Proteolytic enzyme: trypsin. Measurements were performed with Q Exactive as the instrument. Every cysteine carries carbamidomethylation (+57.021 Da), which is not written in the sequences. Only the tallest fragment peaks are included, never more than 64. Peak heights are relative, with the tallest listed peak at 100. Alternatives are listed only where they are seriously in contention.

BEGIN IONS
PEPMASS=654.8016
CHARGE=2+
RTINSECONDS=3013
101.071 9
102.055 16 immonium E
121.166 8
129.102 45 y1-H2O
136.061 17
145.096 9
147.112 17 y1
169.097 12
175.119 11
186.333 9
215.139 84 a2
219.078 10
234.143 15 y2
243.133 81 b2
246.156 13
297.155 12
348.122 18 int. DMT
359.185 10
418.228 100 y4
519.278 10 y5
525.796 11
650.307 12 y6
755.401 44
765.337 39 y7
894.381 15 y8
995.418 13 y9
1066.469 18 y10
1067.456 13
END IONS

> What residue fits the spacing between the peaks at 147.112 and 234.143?
For a gap of 87.031, the match is serine (S), with residue mass 87.032.

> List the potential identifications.
  LEATQ[Deamidated]DMTPSSK [high, 99%]